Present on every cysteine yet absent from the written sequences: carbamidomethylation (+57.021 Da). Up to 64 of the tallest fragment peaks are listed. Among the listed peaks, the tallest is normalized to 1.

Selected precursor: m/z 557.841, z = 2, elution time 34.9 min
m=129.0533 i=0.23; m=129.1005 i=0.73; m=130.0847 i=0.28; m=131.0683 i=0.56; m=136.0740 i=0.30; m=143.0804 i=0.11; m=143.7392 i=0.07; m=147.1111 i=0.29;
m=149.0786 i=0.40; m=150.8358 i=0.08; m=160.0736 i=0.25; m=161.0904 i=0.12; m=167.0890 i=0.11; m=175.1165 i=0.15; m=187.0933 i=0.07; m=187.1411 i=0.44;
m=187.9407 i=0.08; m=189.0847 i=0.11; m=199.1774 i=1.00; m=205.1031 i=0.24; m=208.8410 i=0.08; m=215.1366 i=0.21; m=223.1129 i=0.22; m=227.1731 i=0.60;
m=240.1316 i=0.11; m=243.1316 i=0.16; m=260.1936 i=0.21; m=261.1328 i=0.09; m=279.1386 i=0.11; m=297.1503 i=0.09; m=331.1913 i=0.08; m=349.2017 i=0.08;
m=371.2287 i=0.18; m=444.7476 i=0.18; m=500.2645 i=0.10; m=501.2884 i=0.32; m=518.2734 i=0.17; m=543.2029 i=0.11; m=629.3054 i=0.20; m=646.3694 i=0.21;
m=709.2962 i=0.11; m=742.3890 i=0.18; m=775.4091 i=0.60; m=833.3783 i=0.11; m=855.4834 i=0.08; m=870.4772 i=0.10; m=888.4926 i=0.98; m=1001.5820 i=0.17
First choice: LLIEKEELK
Probability correct: 0.99
Alternative assignments: n/a
Monoisotopic mass: 1113.6645 Da
Matched intensity: 57%
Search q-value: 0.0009
Neutral mass: 1113.667 Da
Fragment ions:
m=129.0533 i=0.23 = ?; m=129.1005 i=0.73 = y1-H2O; m=130.0847 i=0.28 = y1-NH3; m=131.0683 i=0.56 = ?; m=136.0740 i=0.30 = ?; m=143.0804 i=0.11 = ?; m=143.7392 i=0.07 = ?; m=147.1111 i=0.29 = y1;
m=149.0786 i=0.40 = ?; m=150.8358 i=0.08 = ?; m=160.0736 i=0.25 = ?; m=161.0904 i=0.12 = ?; m=167.0890 i=0.11 = ?; m=175.1165 i=0.15 = ?; m=187.0933 i=0.07 = ?; m=187.1411 i=0.44 = ?;
m=187.9407 i=0.08 = ?; m=189.0847 i=0.11 = ?; m=199.1774 i=1.00 = a2; m=205.1031 i=0.24 = ?; m=208.8410 i=0.08 = ?; m=215.1366 i=0.21 = int(IE-CO); m=223.1129 i=0.22 = ?; m=227.1731 i=0.60 = b2;
m=240.1316 i=0.11 = ?; m=243.1316 i=0.16 = int(IE); m=260.1936 i=0.21 = y2; m=261.1328 i=0.09 = ?; m=279.1386 i=0.11 = ?; m=297.1503 i=0.09 = ?; m=331.1913 i=0.08 = ?; m=349.2017 i=0.08 = ?;
m=371.2287 i=0.18 = y3-H2O; m=444.7476 i=0.18 = y7^2; m=500.2645 i=0.10 = y4-H2O; m=501.2884 i=0.32 = y8^2; m=518.2734 i=0.17 = y4; m=543.2029 i=0.11 = ?; m=629.3054 i=0.20 = ?; m=646.3694 i=0.21 = y5;
m=709.2962 i=0.11 = ?; m=742.3890 i=0.18 = ?; m=775.4091 i=0.60 = y6; m=833.3783 i=0.11 = ?; m=855.4834 i=0.08 = b7; m=870.4772 i=0.10 = y7-H2O; m=888.4926 i=0.98 = y7; m=1001.5820 i=0.17 = y8

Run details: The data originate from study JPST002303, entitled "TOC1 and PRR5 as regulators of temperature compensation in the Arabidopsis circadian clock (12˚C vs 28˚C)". The sample was obtained from Arabidopsis thaliana. Digestion protease: trypsin. These are HCD spectra acquired on Orbitrap Exploris 480.